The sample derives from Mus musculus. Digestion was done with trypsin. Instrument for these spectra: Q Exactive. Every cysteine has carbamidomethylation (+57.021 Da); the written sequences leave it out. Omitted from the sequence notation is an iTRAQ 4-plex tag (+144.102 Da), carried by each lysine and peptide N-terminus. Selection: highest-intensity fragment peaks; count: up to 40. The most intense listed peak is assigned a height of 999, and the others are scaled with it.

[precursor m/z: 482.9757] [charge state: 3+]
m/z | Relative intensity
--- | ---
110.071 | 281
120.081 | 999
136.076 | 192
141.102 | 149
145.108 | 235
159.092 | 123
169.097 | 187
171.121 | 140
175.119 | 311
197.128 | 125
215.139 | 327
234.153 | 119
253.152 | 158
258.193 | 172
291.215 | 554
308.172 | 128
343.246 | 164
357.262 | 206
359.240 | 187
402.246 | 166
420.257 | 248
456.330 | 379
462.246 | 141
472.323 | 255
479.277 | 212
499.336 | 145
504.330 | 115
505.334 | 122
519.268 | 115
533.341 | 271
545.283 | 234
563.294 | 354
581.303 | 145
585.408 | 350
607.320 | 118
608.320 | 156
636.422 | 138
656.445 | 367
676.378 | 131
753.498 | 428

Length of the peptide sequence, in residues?
Peptide length = 10 residues.

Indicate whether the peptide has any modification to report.
No, none to report.

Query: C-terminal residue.
It is lysine (K).

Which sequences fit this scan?
* VVLPTFILEK: 99%

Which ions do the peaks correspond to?
120.08: F immonium; 291.22: y_1+; 456.33: b_3+; 533.34: y_3+; 420.26: y_2+; 145.11: cleaved tag; 402.25: y_2-H2O+; 343.25: b_2+; 636.42: b_5-H2O+

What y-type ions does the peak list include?
y1, y2 and y3.

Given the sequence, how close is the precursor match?
Calculation gives m/z 482.9773, hence an error of -3.3 ppm.